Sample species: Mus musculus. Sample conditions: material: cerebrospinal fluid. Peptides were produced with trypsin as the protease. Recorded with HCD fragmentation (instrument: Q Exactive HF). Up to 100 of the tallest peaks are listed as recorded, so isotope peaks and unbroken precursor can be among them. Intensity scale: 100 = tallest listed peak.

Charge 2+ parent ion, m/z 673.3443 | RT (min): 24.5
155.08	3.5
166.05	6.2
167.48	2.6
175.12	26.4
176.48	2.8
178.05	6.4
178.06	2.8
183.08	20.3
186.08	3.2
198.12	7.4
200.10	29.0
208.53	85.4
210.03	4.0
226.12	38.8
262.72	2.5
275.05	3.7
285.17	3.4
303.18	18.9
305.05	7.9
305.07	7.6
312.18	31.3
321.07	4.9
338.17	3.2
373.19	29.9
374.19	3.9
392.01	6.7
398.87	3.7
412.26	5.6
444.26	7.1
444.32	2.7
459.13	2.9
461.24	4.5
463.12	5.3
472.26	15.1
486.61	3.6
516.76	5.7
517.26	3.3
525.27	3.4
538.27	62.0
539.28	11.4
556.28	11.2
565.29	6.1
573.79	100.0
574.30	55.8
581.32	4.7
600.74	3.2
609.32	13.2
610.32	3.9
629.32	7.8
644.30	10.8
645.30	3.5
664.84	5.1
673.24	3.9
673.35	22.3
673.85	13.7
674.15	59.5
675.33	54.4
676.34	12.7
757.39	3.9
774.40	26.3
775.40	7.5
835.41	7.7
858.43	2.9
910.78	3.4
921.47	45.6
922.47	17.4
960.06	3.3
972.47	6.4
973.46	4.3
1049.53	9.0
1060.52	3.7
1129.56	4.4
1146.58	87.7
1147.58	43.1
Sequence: AQPQFVHPEHR
Assignment confidence: secure
Lower-ranked matches: nothing close
Modified residues: none; Formula: C60H88N20O16; Calculated monoisotopic mass: 1344.6687 Da; Precursor mass error: +4.0 ppm; Intensity explained: 67%; Bonds covered: 8 of 10; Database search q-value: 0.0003; From protein: Calsyntenin-1 (Clstn1, Q9EPL2); Location: 827-837; Organism: Mus musculus; Peptide ends: one end was not made by the enzyme; Residues the ladder does not order: A1-Q2, P8-E9
Peak identities:
- y1, 175.12
- b2-NH3, 183.08
- int QP-CO, 198.12
- b2, 200.10
- int QP, 226.12
- y2, 312.18
- y5^2, 338.17
- int PQF, 373.19
- int PQF isotope, 374.19
- y7^2, 461.24
- int PQFV, 472.26
- y8-NH3^2, 516.76
- y8-NH3^2 isotope, 517.26
- y8^2, 525.27
- y4, 538.27
- y4 isotope, 539.28
- y9^2, 573.79
- y9^2 isotope, 574.30
- int PQFVH, 609.32
- int PQFVH isotope, 610.32
- y10-NH3^2, 629.32
- y5, 675.33
- y5 isotope, 676.34
- y6, 774.40
- y6 isotope, 775.40
- y7, 921.47
- y7 isotope, 922.47
- y8, 1049.53
- y9-NH3, 1129.56
- y9, 1146.58
- y9 isotope, 1147.58